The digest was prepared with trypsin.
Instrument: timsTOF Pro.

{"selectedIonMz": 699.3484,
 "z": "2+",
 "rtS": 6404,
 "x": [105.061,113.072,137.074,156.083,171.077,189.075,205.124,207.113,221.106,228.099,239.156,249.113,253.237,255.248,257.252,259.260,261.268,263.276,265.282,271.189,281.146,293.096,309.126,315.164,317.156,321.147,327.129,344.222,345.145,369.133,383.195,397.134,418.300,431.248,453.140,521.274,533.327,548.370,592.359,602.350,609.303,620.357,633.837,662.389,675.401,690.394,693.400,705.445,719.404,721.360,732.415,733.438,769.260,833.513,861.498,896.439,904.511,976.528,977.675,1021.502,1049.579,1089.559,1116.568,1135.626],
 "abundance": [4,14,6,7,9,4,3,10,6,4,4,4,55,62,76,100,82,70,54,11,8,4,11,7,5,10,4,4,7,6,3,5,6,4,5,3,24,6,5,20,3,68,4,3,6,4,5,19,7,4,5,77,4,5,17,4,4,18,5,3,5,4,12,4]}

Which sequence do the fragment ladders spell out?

The neutral mass calculated from the precursor m/z 699.3484 and charge 2+ is 1396.682 Da.

The b ions, taken from the N-terminus, build up from a proton (1.007):
b1 418.300: +417.293 = L/I with the terminal +304.21
b2 533.327: +115.027 = D
b3 620.357: +87.030 = S
b4 733.438: +113.081 = L/I
b5 861.498: +128.060 = Q
b6 976.528: +115.030 = D
MH+ minus water minus the last b ion: 403.15 = a stretch that the mass alone does not identify

Together the steps give [+304.2071]-LDSLQD<403.15>, with each open stretch written as its mass. I and L are not distinguished.

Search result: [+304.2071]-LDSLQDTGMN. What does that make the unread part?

403.15 Da is TGMN, whose residues add up to 403.153.
The peptide's calculated mass is 1396.683 Da.

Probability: 98%
Identified fragments:
mz,ion
733.438,b4
620.357,b3
533.327,b2
602.350,b3-H2O
705.445,a4
976.528,b6
861.498,b5
1116.568,b8-H2O
418.300,b1
592.359,a3